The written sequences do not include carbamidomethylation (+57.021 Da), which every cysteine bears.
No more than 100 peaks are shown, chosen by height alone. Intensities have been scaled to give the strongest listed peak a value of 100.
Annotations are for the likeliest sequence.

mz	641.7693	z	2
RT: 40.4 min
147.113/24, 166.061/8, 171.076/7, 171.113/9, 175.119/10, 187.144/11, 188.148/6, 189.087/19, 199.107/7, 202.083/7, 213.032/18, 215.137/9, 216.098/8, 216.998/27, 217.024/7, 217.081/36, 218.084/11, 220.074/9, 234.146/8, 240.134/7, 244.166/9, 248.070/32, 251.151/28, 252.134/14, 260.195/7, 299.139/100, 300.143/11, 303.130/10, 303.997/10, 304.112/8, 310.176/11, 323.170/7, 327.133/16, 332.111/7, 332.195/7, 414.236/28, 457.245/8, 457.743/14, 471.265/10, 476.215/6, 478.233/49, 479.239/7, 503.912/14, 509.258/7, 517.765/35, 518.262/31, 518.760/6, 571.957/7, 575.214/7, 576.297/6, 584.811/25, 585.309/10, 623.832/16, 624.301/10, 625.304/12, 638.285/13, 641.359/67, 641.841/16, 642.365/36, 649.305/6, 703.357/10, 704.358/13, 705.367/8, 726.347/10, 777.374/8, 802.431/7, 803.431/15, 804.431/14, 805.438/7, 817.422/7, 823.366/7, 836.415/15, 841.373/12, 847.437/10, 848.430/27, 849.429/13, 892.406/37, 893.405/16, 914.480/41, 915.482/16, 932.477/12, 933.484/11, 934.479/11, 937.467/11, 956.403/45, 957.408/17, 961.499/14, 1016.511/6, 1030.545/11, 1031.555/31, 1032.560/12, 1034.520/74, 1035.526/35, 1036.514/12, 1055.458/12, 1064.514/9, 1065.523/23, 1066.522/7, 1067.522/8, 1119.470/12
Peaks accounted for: y1 at 147.113; a2 at 299.139; a2 M+1 at 300.143; b2 at 327.133; internal-DDT at 332.111; y4-CH4SO at 414.236; y4 at 478.233; y4 M+1 at 479.239; y5 at 625.304; y6 at 726.347; y7-CH4SO at 777.374; y7-H2O at 823.366; y7 at 841.373; y8-CH4SO at 892.406; y8-CH4SO M+1 at 893.405; y8 at 956.403; y8 M+1 at 957.408; y9 at 1119.470
ID: YYDDTFPSM(ox)K
How sure: firm, 99%
Calculated mass: 1281.5224 Da
Bond coverage: 7 of 9
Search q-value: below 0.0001
Protein: Coatomer subunit zeta (COPZ2, A0AAA9TP39)
Position in protein: 63-72
Taxon: Bos taurus
Observed mass: 1281.524 Da
Order taken from the database: P7-M9

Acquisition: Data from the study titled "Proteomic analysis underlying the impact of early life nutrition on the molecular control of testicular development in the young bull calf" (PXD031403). The biological material was derived from Bos taurus. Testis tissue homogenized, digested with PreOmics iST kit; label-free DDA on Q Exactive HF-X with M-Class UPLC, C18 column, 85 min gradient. The digest was prepared with trypsin. The experiment used HCD for fragmentation.